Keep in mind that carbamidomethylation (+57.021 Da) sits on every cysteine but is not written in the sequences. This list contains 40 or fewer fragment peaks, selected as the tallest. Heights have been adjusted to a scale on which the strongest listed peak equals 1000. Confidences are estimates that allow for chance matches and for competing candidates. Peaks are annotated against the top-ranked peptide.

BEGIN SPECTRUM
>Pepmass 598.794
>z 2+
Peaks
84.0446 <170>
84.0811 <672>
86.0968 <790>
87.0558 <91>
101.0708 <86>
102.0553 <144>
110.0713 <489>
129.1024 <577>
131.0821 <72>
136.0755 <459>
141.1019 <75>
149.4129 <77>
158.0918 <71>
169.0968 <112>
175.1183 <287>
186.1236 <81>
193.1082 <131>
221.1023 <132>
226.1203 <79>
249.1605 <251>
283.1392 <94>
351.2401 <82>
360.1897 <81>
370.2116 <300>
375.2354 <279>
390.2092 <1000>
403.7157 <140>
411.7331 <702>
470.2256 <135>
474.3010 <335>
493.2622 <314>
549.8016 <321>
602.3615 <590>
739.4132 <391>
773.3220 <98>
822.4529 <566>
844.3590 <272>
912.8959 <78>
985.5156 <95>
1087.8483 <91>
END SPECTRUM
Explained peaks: y1 175.1183; y3 375.2354; y4 474.3010; y5 602.3615; y6 739.4132; y6++ 370.2116; y1-NH3 158.0918; y7-H3PO4 822.4529; y7-H3PO4++ 411.7331; y8-H3PO4 985.5156; y8-H3PO4++ 493.2622; b3-H3PO4 360.1897; a2 249.1605; parent-H3PO4++ 549.8016; Imm-Q-NH3 84.0446; Imm-L/I 86.0968; Imm-Q 101.0708; Imm-H 110.0713; Imm-Y 136.0755
Candidates:
  IYT(ph)HQVVTR	99%
Calculated mass: 1195.5751 Da
Share of listed intensity explained: 61%
Backbone bonds with an ion: 5 of 8
Neutral mass: 1195.573 Da
Residues the ladder does not order: I1-T3, V7-T8

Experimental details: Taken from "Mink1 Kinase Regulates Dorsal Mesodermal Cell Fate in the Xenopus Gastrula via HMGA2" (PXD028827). Species sampled: Xenopus tropicalis. Sample conditions: material: whole embryo lysate, soluble fraction; genotype: mink1 crispant; treatment: Cas9 with mink1 sgRNA injection; time: stage 12. Analysis was carried out on LTQ Orbitrap Elite.